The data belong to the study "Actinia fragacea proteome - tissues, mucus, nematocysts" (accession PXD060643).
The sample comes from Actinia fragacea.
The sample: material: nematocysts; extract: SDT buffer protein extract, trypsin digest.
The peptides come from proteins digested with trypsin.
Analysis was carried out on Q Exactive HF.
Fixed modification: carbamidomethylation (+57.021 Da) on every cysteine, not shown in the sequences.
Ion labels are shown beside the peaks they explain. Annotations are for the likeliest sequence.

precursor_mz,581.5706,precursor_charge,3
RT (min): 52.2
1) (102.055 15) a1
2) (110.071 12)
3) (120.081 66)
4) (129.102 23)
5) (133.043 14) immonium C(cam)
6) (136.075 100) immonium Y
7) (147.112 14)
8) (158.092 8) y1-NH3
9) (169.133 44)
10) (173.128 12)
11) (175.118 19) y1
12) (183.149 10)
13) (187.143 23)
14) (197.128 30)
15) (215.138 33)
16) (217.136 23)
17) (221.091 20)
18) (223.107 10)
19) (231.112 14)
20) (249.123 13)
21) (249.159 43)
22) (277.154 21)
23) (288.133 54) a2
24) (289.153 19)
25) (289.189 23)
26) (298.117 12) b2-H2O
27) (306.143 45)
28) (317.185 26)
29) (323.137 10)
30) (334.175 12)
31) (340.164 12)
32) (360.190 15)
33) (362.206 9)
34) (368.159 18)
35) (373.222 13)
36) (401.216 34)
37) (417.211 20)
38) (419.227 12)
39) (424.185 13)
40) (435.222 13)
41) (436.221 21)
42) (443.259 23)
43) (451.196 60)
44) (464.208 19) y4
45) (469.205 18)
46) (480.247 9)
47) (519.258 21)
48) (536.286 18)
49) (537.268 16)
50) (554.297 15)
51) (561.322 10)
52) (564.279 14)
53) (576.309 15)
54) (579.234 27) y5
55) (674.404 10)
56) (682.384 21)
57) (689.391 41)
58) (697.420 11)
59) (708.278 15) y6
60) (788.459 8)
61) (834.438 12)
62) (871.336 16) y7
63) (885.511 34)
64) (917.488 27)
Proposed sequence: EWEPLGCYEDSSDR [strong]
Mods: only the fixed ones
Molecular formula: C73H103N19O29S
Theoretical neutral mass: 1741.6890 Da
Precursor mass error: +0.6 ppm
Share of listed intensity explained: 21%
Bond coverage: 5 of 13
Measured neutral mass: 1741.690 Da
Residues the ladder does not order: E1-C7, S11-D13
Probably mixed in: SIRPLDTQCIIDSVK [z=3] - 147.112: y1, 561.322: y5, 674.404: y6, 682.384: b6, 834.438: y7